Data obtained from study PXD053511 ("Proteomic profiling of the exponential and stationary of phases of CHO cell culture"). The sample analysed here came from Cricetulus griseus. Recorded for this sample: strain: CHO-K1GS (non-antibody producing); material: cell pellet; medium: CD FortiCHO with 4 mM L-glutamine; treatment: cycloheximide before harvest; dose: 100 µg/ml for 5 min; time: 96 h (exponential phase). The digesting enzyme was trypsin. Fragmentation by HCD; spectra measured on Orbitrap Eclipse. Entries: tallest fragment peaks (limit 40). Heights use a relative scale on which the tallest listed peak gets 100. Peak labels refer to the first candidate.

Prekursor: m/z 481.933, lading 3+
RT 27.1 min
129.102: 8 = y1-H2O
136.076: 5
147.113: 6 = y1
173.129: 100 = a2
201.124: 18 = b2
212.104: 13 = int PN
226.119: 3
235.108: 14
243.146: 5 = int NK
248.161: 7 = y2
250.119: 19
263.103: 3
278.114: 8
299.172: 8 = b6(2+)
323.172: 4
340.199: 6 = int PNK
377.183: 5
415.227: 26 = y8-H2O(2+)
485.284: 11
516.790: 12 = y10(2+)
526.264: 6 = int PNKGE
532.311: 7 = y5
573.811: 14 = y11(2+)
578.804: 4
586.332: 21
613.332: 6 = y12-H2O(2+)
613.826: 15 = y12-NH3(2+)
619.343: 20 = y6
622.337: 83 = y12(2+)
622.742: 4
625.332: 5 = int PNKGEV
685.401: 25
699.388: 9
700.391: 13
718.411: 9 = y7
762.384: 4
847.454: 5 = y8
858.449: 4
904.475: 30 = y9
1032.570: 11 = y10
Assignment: SLPNKGEVSGNLTK
Confidence: firm
Other candidates: n/a
Modified residues: none | Formula: C61H106N18O22 | Monoisotopic mass: 1442.7729 Da | Cleavages seen: 10 of 13 | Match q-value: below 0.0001